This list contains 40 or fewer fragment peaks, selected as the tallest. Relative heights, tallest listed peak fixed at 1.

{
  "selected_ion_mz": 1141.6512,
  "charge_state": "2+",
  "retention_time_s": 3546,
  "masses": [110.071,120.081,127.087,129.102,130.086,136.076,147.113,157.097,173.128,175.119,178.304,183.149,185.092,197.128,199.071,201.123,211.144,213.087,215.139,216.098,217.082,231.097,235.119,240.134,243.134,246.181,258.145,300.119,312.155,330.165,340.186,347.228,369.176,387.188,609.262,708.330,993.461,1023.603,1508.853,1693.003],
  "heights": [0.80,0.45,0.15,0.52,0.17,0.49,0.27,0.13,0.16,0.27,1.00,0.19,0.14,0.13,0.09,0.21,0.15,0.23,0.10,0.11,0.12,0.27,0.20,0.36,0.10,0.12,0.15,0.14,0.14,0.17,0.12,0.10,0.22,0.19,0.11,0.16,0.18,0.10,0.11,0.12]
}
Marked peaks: 147.113 y1+ +K, 246.181 y2+ +V, 347.228 y3+ +T, 157.097 b2+ +GV, 258.145 b3+ +T, 387.188 b4+ +E, 130.086 y1-NH3+, 240.134 b3-H2O+, 369.176 b4-H2O+, 129.102 a2+, 312.155 internal VTE-H2O, 330.165 internal VTE, 340.186 internal PIE
Best hit: GVTEVLNTVVRPIEIVSETVK (prob. 90%)
PTMs: none
Theoretical neutral mass: 2281.2893 Da
Error: -0.6 ppm
Matched intensity: 30%
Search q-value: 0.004
Protein: Proteasome subunit beta (O3P69_013963, A0AAW0STV1)
Residues: 244-264
Organism: Scylla paramamosain
Residues whose order the peaks leave open: G1-V2, V5-E18

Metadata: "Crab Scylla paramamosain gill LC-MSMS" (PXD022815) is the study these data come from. Sample organism: Scylla paramamosain. Proteolysis was carried out with trypsin. Acquired on Orbitrap Fusion Lumos with HCD.